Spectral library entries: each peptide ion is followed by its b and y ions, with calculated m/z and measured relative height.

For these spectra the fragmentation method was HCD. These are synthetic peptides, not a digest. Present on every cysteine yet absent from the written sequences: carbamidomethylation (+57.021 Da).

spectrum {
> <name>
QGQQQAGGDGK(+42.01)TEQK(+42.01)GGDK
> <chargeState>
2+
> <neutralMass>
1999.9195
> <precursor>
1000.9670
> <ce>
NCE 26
n	Product m/z	Height	label
1	147.11	30	y1
2	186.09	20	b2
3	262.14	30	y2
4	314.15	220	b3
5	319.16	110	y3
6	376.18	690	y4
7	442.20	220	b4
8	546.29	320	y5
9	570.26	120	b5
10	641.30	160	b6
11	674.35	250	y6
12	698.32	30	b7
13	755.34	20	b8
14	780.37	60	y15^2
15	803.39	250	y7
16	844.40	90	y16^2
17	870.37	140	b9
18	904.44	470	y8
19	908.43	40	y17^2
20	927.39	20	b10
21	936.94	40	y18^2
22	1074.54	80	y9
23	1097.50	80	b11
24	1131.56	450	y10
25	1246.59	150	y11
26	1303.61	330	y12
27	1327.59	30	b13
28	1360.63	1000	y13
29	1431.67	600	y14
30	1559.73	140	y15
}

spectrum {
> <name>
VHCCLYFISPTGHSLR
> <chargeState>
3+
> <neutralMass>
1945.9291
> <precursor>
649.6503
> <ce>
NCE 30
n	Product m/z	Height	label
1	175.12	200	y1
2	237.13	220	b2
3	256.65	20	y4^2
4	285.16	10	y5^2
5	288.20	20	y2
6	335.64	50	b5^2
7	335.69	40	y6^2
8	375.24	50	y3
9	384.21	430	y7^2
10	397.17	80	b3
11	417.18	50	b6^2
12	427.73	250	y8^2
13	490.71	70	b7^2
14	512.29	60	y4
15	547.25	50	b8^2
16	557.20	80	b4
17	569.32	170	y5
18	590.77	20	b9^2
19	670.36	140	y6
20	767.42	1000	y7
21	833.34	520	b6
22	854.45	840	y8
23	855.91	50	y14^2
24	924.44	60	y15^2
25	967.53	220	y9
26	980.41	480	b7
27	1093.50	140	b8
28	1114.60	140	y10
29	1180.53	20	b9
30	1277.66	50	y11
}

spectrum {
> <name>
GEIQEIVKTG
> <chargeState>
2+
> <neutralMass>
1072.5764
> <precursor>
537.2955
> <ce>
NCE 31
n	Product m/z	Height	label
1	177.09	290	y2
2	187.07	910	b2
3	300.16	280	b3
4	305.18	680	y3
5	404.25	350	y4
6	517.33	1000	y5
7	557.26	230	b5
8	646.38	520	y6
9	670.34	160	b6
10	769.41	130	b7
11	774.44	280	y7
12	887.52	220	y8
}

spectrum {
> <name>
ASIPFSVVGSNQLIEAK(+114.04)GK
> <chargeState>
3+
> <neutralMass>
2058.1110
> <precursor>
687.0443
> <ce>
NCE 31
n	Product m/z	Height	label
1	147.11	100	y1
2	159.08	110	b2
3	204.13	170	y2
4	380.22	60	y6^2
5	446.27	170	y3
6	517.31	380	y4
7	601.33	50	y10^2
8	629.84	50	y11^2
9	646.35	840	y5
10	679.38	140	y12^2
11	702.38	40	b7
12	728.91	50	y13^2
13	759.44	800	y6
14	772.43	110	y14^2
15	845.96	40	y15^2
16	872.52	310	y7
17	894.49	1000	y16^2
18	1000.58	80	y8
19	1114.62	100	y9
20	1201.65	90	y10
21	1258.68	340	y11
22	1357.74	170	y12
23	1543.84	60	y14
}

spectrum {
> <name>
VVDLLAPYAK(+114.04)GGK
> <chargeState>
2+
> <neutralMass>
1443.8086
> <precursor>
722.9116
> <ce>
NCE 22
n	Product m/z	Height	label
1	147.11	20	y1
2	199.14	70	b2
3	261.16	60	y3
4	314.17	160	b3
5	427.26	240	b4
6	503.29	30	y4
7	540.34	310	b5
8	574.33	30	y5
9	611.38	360	b6
10	623.84	120	y11^2
11	673.38	20	y12^2
12	737.39	20	y6
13	834.45	1000	y7
14	871.49	10	b8
15	905.48	790	y8
16	942.53	10	b9
17	1018.57	280	y9
18	1131.65	30	y10
19	1184.67	30	b10
20	1246.68	140	y11
}

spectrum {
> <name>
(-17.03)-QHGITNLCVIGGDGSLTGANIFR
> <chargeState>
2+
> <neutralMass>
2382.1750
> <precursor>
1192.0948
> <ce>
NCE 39
n	Product m/z	Height	label
1	175.12	350	y1
2	249.10	680	b2
3	306.12	1000	b3
4	322.19	110	y2
5	419.20	400	b4
6	435.27	30	y3
7	520.25	150	b5
8	549.31	30	y4
9	620.35	40	y5
10	634.29	420	b6
11	677.37	110	y6
12	747.38	280	b7
13	778.42	70	y7
14	907.41	80	b8
15	978.54	40	y9
16	1035.56	640	y10
17	1150.59	50	y11
18	1207.61	100	y12
19	1264.63	370	y13
20	1377.71	240	y14
21	1476.78	90	y15
22	1636.81	130	y16
23	1749.90	50	y17
24	1863.94	30	y18
25	1964.99	30	y19
}